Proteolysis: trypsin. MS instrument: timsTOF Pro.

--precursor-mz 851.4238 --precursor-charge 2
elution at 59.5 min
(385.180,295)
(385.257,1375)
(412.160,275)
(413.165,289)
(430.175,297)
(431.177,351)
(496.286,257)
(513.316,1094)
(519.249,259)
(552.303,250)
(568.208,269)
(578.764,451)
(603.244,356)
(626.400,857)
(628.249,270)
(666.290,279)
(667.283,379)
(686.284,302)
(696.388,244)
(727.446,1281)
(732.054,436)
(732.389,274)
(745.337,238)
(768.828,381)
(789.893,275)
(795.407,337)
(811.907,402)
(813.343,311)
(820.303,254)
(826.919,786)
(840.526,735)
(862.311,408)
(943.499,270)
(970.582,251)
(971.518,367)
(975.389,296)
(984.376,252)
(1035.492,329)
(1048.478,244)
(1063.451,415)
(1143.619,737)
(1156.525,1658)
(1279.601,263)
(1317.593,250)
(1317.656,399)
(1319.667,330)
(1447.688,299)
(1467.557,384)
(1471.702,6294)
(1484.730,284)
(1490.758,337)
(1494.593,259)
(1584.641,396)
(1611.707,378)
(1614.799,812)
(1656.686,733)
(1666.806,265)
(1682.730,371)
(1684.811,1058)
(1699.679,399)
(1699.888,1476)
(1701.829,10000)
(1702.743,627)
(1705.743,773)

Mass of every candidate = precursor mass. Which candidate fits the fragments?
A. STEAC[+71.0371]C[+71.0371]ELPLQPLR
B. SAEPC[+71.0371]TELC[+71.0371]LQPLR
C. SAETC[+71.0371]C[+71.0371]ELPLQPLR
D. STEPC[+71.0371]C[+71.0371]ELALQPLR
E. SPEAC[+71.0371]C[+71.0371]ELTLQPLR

Option E. How many b and y ions match? 5 for A, 7 for B, 5 for C, 5 for D and 11 for E.

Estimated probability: 99%
Peaks accounted for: y3 at 385.26 | y4 at 513.32 | y5 at 626.40 | y6 at 727.45 | y7 at 840.53 | y9 at 1143.62 | y10 at 1317.66 | y13 at 1614.80 | b7 at 862.31 | b8 at 975.39 | b11 at 1317.59 | y4-NH3 at 496.29 | prec at 1701.83